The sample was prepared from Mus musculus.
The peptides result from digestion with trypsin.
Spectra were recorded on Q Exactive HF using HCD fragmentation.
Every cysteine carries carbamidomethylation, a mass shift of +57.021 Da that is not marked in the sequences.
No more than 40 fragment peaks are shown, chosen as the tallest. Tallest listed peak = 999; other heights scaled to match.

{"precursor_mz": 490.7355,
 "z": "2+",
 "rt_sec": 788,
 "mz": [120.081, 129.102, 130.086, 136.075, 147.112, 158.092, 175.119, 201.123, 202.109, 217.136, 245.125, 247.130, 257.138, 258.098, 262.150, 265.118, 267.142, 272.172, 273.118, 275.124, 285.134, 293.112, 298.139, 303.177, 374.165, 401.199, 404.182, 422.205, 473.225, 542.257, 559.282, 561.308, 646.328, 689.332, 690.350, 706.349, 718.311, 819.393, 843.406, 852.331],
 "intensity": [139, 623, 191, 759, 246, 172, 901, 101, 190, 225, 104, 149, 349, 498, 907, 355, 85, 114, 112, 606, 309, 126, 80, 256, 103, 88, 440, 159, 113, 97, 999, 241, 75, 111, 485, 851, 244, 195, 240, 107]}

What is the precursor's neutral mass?
The m/z less the proton mass (1.00728), all multiplied by 2, is 979.456 Da.

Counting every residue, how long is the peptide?
8 residues long.

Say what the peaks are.
175.12 is y1, 262.15 is y2, 559.28 is y5, 706.35 is y6, 843.41 is y7, 422.21 is y7++, 275.12 is b2, 158.09 is y1-NH3, 245.13 is y2-NH3, 374.17 is y3-NH3, 542.26 is y5-NH3, 404.18 is b3-H2O, 247.13 is a2, 257.14 is internal HF-CO, 285.13 is internal HF, 298.14 is internal PAE, 120.08 is imm F

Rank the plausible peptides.
HHFPAESR
Match confidence: 99%
Other candidates: none

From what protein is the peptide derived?
TERF1-interacting nuclear factor 2 (Tinf2, Q9QXG9), residues 85 to 92.

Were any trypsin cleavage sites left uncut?
No, none.

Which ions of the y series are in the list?
y1, y2, y5, y6 and y7.

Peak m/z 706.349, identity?
m/z 706.349 is due to y6, that is, the last 6 residues (FPAESR), charge 1+.